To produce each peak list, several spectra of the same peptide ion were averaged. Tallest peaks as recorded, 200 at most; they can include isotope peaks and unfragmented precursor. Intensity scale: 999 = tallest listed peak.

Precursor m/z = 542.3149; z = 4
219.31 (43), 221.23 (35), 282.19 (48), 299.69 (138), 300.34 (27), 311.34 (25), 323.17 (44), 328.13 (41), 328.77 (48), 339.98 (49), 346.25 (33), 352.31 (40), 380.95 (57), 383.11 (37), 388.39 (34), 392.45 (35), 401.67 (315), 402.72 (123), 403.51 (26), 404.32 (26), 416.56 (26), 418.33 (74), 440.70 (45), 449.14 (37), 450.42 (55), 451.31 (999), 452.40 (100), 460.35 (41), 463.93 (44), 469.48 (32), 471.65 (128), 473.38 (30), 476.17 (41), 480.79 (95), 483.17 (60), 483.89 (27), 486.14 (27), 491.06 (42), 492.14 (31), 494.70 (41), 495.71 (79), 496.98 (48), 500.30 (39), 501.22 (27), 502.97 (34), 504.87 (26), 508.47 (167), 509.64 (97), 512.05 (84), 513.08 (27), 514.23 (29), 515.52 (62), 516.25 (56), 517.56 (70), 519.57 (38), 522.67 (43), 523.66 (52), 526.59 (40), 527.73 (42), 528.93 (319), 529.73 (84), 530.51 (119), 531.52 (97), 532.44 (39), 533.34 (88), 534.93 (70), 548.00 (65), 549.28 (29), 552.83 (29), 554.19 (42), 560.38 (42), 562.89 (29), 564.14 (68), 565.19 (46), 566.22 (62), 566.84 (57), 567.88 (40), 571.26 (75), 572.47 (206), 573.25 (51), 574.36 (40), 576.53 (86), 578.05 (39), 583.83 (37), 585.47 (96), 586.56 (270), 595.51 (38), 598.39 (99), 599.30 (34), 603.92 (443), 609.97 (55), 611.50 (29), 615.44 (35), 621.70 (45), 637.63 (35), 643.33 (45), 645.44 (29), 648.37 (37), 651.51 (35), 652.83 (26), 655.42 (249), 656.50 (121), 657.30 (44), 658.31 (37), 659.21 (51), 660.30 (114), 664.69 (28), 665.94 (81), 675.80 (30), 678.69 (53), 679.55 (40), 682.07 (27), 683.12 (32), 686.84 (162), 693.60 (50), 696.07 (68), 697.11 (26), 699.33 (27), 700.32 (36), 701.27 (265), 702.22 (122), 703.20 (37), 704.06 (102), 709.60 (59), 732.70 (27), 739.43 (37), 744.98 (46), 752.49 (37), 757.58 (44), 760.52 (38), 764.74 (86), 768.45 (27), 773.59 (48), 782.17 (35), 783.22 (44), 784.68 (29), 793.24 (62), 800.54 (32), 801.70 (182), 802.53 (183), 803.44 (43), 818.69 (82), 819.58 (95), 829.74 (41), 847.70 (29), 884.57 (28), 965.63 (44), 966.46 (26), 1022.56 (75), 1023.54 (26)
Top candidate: (+304.21)-VLGWSIVDNEAGGLK(+304.21)
Estimated probability: 0.99
Alternatives: none in contention
PTMs: an iTRAQ 8-plex tag on the N-terminus and an iTRAQ 8-plex tag on K15
Cleavages seen: 5 of 14
Protein match: Probable pterin-4-alpha-carbinolamine dehydratase, chloroplastic (ATP1, Q9LU63)
Matched peaks:
y1	451.31
y9^2+	603.92
b7^2+	530.51
y10^2+ or y4-H2O	660.30
y11^2+	704.06
y1 M+1	452.40
a5	819.58
b4	760.52
b1	404.32

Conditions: The sample material stems from Arabidopsis thaliana. Fragmentation technique: CID. Fragment tolerance: 0.5 m/z.